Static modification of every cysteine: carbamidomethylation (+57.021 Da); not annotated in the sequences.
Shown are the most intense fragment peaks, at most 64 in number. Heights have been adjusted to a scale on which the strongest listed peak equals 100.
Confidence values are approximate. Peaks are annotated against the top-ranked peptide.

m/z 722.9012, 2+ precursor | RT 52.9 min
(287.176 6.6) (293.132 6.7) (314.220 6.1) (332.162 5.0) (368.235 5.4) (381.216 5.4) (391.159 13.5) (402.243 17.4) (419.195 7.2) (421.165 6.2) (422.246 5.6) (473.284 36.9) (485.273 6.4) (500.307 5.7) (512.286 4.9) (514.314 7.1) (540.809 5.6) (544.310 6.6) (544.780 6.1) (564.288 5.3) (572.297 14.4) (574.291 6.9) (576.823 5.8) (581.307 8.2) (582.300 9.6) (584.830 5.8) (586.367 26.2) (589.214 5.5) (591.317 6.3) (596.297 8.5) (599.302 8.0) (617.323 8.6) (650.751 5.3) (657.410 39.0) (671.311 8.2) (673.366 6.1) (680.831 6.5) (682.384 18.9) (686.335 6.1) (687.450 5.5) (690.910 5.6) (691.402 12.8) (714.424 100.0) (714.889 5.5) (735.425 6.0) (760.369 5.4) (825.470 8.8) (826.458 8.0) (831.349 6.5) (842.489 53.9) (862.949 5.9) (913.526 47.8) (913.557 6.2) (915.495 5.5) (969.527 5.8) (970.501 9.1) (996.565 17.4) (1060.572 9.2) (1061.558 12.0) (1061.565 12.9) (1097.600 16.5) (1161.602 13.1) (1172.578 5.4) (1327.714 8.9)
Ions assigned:
mz,ion
402.243,y3 +VQR
473.284,y4 +A
586.367,y5 +I
657.410,y6 +A
714.424,y7 +G
842.489,y8 +Q
913.526,y9 +A
1060.572,y10 +M(+15.99)
1161.602,y11 +T
581.307,y11++
673.366,y13++ +LA
825.470,y8-NH3
996.565,y10-CH4SO
572.297,y11-H2O++
1327.714,y13-H2O
Ranked matches: {"VLATM(+15.99)AQGAIAVQR": "high, 99%"}
Modified residues: oxidation on M5; Precursor error: +0.7 ppm; Intensity explained: 53%; Bonds covered: 10 of 13; From protein: Uncharacterized protein C14C4.04 (SPAC14C4.04, O13711); Neutral mass: 1443.788 Da

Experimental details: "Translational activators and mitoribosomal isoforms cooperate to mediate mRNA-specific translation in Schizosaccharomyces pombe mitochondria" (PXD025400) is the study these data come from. Sample source (organism): Schizosaccharomyces pombe 927. Sample details: material: mitochondria; extract: anti-cMyc immunoprecipitate. The peptides result from digestion with trypsin. The mass spectrometer was timsTOF Pro.